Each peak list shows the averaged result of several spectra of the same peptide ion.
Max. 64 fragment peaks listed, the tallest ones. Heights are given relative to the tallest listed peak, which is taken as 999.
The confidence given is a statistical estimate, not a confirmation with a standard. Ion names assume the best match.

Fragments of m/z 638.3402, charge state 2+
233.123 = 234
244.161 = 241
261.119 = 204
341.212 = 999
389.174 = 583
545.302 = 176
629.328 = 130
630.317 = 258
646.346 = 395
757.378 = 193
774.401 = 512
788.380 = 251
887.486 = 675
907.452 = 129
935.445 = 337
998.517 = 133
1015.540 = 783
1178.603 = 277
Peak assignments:
  244.161 y2
  341.212 y3
  545.302 y5
  646.346 y6
  774.401 y7
  887.486 y8
  1015.540 y9
  1178.603 y10
  261.119 b2
  389.174 b3
  630.317 b5
  788.380 b7
  935.445 b8
  757.378 y7-NH3
  998.517 y9-NH3
  233.123 a2
  907.452 a8
  629.328 prec-H2O++
Top hit: PYQLQTGFPPK (near certain)
Modified residues: none; Formula: C61H90N14O16; Calculated monoisotopic mass: 1274.6659 Da; Explained intensity: 100%; Residues the ladder does not order: P10-K11

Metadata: The sample derives from Zea mays. Fragmentation was carried out by CID.